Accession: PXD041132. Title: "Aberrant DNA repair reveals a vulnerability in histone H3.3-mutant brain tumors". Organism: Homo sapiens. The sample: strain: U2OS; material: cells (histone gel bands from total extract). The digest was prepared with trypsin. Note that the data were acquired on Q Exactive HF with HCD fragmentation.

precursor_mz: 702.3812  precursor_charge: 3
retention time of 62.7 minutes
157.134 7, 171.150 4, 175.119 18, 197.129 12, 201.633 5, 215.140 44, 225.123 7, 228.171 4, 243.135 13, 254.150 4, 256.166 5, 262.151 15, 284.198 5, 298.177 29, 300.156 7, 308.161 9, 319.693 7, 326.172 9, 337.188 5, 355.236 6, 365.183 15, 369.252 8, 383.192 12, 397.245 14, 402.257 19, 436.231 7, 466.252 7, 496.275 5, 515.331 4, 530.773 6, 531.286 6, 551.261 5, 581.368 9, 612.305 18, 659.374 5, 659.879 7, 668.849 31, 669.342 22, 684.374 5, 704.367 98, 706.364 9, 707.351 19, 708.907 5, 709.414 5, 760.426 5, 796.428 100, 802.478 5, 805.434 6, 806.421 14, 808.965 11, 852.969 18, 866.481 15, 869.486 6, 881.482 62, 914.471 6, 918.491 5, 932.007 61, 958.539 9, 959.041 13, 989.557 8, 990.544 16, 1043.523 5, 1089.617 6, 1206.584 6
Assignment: ELTGLK[+56.0262]ALYETELADARR
Confidence in the match: 0.90
Mods: propionylation on K6; Calculated mass: 2104.1164 Da; Backbone bonds with an ion: 11 of 17; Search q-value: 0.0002; Source protein: Lamin-B1 (LMNB1, P20700); Protein's organism: Homo sapiens; Order not shown by the fragments: E1-L2, T11-D15, A16-R17
Explained peaks: {"175.12": "y(1)", "402.26": "y(3)", "201.63": "y(3)^2", "466.25": "y(8)^2", "530.77": "y(9)^2", "612.31": "y(10)^2", "668.85": "y(11)^2", "704.37": "y(12)^2", "796.43": "y(13)^2", "852.97": "y(14)^2", "881.48": "y(15)^2", "932.01": "y(16)^2", "243.14": "b(2)", "684.37": "y(6)-NH3", "914.47": "y(8)-NH3", "1043.52": "y(9)-NH3", "1206.58": "y(10)-NH3", "225.12": "b(2)-H2O", "326.17": "b(3)-H2O", "383.19": "b(4)-H2O", "496.28": "b(5)-H2O", "215.14": "a(2)", "228.17": "internal-K[+56.0262]A-CO", "256.17": "internal-K[+56.0262]A", "300.16": "internal-LAD", "355.24": "internal-GLK[+56.0262]", "369.25": "internal-LK[+56.0262]A"}